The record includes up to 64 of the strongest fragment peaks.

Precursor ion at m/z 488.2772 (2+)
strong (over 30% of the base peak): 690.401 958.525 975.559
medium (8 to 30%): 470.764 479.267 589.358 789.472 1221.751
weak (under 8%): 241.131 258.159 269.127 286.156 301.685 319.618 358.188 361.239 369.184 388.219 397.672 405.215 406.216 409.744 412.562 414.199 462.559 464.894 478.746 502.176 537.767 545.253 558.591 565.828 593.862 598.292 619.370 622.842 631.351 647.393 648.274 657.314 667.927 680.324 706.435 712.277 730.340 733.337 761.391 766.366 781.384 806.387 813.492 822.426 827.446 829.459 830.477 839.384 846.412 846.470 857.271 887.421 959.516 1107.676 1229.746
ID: WVTDLK(hib)K [65%] / WVTDLKK(hib) [25%]
Observed mass: 974.540 Da
Assigned peaks (best match):
258.16: a2
286.16: b2
361.24: y2
406.22: b6-H2O 2+
479.27: prec-H2O 2+
589.36: y4
690.40: y5
789.47: y6
829.46: b6
975.56: prec

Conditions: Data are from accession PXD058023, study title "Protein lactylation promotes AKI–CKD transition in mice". Sample source (organism): Mus musculus. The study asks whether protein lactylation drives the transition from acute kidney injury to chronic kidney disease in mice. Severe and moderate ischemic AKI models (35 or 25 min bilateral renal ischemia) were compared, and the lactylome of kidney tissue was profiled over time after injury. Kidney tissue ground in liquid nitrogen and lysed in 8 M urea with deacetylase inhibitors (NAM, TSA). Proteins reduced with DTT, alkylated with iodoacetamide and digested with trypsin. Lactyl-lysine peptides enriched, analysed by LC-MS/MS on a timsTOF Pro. Recorded for this sample: material: kidney. The sample was digested using trypsin. Mass spectrometer: timsTOF Pro. Charge deconvolution was applied to those fragments whose charge was readable.